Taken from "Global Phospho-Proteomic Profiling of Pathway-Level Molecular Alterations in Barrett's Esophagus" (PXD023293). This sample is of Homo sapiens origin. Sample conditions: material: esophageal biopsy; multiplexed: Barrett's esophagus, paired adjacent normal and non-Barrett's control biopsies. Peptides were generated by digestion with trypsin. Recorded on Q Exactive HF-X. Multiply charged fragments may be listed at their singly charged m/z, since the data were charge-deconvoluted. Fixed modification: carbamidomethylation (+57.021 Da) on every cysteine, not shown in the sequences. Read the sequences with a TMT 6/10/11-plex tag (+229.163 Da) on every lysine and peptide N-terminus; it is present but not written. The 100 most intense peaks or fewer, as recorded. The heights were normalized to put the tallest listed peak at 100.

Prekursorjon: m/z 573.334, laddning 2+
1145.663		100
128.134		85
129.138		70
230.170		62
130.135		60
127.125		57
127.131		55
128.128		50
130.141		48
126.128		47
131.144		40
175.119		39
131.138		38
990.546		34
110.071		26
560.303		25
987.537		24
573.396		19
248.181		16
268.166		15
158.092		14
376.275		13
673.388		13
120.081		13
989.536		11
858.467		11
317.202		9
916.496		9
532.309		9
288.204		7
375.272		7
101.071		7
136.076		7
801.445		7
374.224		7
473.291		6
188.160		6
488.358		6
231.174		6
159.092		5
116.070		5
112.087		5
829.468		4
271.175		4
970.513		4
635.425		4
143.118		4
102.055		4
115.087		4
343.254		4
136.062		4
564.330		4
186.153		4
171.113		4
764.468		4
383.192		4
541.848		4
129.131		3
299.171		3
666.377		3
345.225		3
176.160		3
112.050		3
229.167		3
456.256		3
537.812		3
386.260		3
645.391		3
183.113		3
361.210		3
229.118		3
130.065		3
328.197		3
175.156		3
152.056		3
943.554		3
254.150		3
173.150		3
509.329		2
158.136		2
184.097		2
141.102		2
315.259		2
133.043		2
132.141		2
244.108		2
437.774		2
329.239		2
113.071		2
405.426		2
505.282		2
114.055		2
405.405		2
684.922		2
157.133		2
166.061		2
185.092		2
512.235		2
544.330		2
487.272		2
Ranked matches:
#1 SGWIQGLR | very high
Monoisotopic mass: 1144.6556 Da
Intensity explained: 72%
Bond coverage: 7 of 7
From protein: Integrator complex assembly factor BRAT1 (BRAT1, Q6PJG6)
Residues: 121-128
Neutral mass: 1144.653 Da
Peak labels: 101.071 immonium Q | 112.087 immonium R-NH3 | 126.128 reporter ion | 127.125 reporter ion | 127.131 reporter ion | 128.128 reporter ion | 128.134 reporter ion | 129.131 reporter ion | 129.138 reporter ion | 130.135 reporter ion | 130.141 reporter ion | 131.138 reporter ion | 131.144 reporter ion | 132.141 reporter ion M+1 | 158.092 y1-NH3 | 159.092 immonium W | 175.119 y1 | 230.170 cleaved tag | 231.174 cleaved tag M+1 | 271.175 y2-NH3 | 288.204 y2 | 299.171 int. IQG | 317.202 b1 | 328.197 y3-NH3 | 345.225 y3 | 374.224 b2 | 456.256 y4-NH3 | 532.309 a3 | 560.303 b3 | 564.330 precursor-H2O^2+ | 645.391 a4 | 673.388 b4 | 801.445 b5 | 829.468 y7 | 858.467 b6 | 1145.663 precursor